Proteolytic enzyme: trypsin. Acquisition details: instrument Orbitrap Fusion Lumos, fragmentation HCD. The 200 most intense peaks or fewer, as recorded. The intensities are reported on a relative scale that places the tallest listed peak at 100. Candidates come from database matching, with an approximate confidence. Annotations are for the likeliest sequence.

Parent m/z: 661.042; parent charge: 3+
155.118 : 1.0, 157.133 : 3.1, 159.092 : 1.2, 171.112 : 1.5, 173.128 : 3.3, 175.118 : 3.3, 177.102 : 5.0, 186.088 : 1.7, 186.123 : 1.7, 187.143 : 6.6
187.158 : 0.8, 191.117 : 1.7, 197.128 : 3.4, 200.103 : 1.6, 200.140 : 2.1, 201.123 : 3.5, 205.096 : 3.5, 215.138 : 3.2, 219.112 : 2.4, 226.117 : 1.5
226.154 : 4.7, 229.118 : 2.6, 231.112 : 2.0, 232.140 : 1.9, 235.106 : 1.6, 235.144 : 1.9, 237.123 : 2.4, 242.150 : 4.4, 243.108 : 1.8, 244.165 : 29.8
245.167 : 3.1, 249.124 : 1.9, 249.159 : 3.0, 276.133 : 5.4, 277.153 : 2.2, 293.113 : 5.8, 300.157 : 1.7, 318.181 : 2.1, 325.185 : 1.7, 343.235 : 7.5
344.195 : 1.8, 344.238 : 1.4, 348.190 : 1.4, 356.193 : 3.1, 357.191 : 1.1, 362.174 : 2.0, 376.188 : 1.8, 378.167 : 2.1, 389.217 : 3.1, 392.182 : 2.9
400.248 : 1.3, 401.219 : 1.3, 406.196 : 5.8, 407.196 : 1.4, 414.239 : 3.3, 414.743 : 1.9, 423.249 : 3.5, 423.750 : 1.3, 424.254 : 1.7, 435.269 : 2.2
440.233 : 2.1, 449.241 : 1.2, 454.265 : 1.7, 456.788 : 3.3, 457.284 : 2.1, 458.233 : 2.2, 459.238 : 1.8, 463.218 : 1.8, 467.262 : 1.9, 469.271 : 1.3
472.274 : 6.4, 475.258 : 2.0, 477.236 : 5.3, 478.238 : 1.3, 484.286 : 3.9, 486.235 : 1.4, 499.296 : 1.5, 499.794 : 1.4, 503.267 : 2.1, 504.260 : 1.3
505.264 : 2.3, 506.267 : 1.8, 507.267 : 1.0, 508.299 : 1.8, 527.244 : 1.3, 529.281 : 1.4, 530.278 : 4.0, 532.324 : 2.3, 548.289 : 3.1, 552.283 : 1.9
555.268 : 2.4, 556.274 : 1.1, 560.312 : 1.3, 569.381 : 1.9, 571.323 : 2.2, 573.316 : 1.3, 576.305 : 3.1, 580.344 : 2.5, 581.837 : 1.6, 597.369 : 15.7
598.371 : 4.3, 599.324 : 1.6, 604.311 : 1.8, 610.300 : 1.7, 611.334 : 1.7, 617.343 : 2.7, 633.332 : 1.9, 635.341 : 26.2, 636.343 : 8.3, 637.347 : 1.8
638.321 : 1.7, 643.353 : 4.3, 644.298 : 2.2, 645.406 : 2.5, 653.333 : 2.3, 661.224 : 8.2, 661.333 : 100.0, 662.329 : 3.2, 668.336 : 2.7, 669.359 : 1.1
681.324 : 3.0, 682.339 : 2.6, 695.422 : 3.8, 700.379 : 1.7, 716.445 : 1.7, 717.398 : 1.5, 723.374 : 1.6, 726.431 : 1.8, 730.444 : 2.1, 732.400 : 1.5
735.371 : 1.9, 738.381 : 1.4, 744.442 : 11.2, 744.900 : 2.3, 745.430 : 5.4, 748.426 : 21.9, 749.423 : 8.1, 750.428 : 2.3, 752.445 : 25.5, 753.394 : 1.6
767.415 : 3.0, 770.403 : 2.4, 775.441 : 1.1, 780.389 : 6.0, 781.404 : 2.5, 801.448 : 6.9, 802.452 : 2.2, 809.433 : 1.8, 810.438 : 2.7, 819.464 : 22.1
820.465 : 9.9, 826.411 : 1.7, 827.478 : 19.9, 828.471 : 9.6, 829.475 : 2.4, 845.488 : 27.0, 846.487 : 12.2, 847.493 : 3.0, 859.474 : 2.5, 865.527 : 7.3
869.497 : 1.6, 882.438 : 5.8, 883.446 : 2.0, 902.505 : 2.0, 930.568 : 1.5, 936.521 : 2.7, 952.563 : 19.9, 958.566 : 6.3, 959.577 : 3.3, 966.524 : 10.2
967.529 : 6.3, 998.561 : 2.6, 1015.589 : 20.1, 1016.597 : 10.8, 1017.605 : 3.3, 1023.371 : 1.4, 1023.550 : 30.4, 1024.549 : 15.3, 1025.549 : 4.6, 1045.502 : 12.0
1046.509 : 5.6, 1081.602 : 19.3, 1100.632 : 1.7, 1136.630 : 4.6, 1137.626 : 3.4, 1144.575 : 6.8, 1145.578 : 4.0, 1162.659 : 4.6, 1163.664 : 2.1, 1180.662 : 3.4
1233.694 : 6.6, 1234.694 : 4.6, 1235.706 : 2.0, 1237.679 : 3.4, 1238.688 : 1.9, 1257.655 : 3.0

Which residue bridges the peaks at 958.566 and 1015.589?
The peaks are 57.023 apart, matching glycine (G) with residue mass 57.021.

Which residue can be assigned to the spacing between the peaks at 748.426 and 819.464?
Delta = 71.038; match: alanine (A) (residue mass 71.037).

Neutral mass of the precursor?
With 1.00728 as the proton mass, (m/z − 1.00728) × 3 = 1980.104 Da.

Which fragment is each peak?
- 171.112: int(LG)
- 177.102: int(GF-CO)
- 186.088: int(AN)
- 187.143: int(TI-CO)
- 191.117: int(FA-CO)
- 197.128: int(VP)
- 205.096: int(GF)
- 215.138: int(TI)
- 219.112: int(FA)
- 226.154: y2-H2O
- 229.118: int(EV)
- 231.112: int(FT-H2O)
- 242.150: int(LGA)
- 243.108: int(GAN)
- 244.165: y2
- 245.167: y2 13C
- 249.124: int(FT)
- 249.159: int(IY-CO)
- 276.133: int(GFA)
- 277.153: int(IY)
- 293.113: int(YE)
- 318.181: int(IGF)
- 343.235: y3
- 344.238: y3 13C
- 348.190: int(AIY)
- 356.193: int(LGAN)
- 389.217: int(IGFA)
- 392.182: int(YEV)
- 406.196: int(IYE)
- 407.196: int(IYE) 13C
- 414.239: b8-H2O++
- 414.743: b8-H2O++ 13C
- 423.249: b8++
- 423.750: b8++ 13C
- 454.265: y4-H2O
- 467.262: b5-NH3
- 472.274: y4
- 475.258: y8-NH3++
- 477.236: int(AIYE)
- 478.238: int(AIYE) 13C
- 484.286: b5
- 499.296: b10-H2O++
- 499.794: b10-H2O++ 13C
- 503.267: y9-H2O++
- 505.264: int(IYEV)
- 508.299: b10++
- 560.312: y10-NH3++
- 573.316: b11-NH3++
- 580.344: b6-NH3
- 581.837: b11++
- 597.369: b6
- 598.371: b6 13C
- 617.343: b12++
- 635.341: y5
- 636.343: y5 13C
- 637.347: y5 13C2
- 716.445: a7
- 726.431: b7-H2O
- 744.442: b7
- 748.426: y6
- 749.423: y6 13C
- 750.428: y6 13C2
- 801.448: y7-H2O
- 802.452: y7-H2O 13C
- 819.464: y7
- 820.465: y7 13C
- 827.478: b8-H2O
- 828.471: b8-NH3
- 829.475: b8-NH3 13C
- 845.488: b8
- 846.487: b8 13C
- 847.493: b8 13C2
- 930.568: a9
- 958.566: b9
- 959.577: b9 13C
- 966.524: y8
- 967.529: y8 13C
- 998.561: b10-NH3
- 1015.589: b10
- 1016.597: b10 13C
- 1017.605: b10 13C2
- 1023.550: y9
- 1024.549: y9 13C
- 1025.549: y9 13C2
- 1136.630: y10
- 1137.626: y10 13C
- 1162.659: b11
- 1163.664: b11 13C
- 1233.694: b12
- 1234.694: b12 13C
- 1235.706: b12 13C2
- 1237.679: y11
- 1238.688: y11 13C

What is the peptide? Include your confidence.
KLGANLFTIGFAIYEVPK (near certain, 99%)
Probable second peptide in the scan: VTYVDFLVYDVLDQHR/3 at m/z 661.34, with y1 175.118, b2 201.123, y3 440.233, y6 767.415, y7 882.438, y8 1045.502, y9 1144.575, y10 1257.655